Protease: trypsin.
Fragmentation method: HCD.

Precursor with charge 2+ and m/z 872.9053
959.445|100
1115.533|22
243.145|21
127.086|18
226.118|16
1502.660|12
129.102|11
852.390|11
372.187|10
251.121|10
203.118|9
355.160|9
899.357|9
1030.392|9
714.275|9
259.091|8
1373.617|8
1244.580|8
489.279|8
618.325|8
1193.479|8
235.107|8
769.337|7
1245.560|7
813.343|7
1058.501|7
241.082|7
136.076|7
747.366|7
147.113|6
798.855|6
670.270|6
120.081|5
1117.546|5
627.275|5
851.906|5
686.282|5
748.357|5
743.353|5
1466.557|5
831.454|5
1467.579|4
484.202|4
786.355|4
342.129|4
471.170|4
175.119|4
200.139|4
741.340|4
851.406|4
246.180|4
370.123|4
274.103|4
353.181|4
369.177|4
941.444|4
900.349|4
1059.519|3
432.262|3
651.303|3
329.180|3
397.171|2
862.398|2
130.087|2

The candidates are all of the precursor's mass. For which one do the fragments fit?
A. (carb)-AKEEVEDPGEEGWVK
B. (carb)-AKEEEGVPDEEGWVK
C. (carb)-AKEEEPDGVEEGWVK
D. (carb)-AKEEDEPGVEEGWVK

B.

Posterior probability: 99%
What each peak is:
* 129.102 = y1-H2O
* 130.087 = y1-NH3
* 147.113 = y1
* 226.118 = b2-NH3
* 241.082 = int EE-H2O
* 243.145 = b2
* 246.180 = y2
* 259.091 = int EE
* 342.129 = int PDE
* 355.160 = b3-NH3
* 369.177 = int GVPD
* 372.187 = b3
* 432.262 = y3
* 471.170 = int PDEE
* 484.202 = b4-NH3
* 489.279 = y4
* 618.325 = y5
* 670.270 = b6-NH3
* 714.275 = int PDEEGW
* 747.366 = y6
* 769.337 = b7-NH3
* 786.355 = b7
* 862.398 = y7
* 941.444 = y8-H2O
* 959.445 = y8
* 1058.501 = y9
* 1115.533 = y10
* 1244.580 = y11
* 1373.617 = y12
* 1502.660 = y13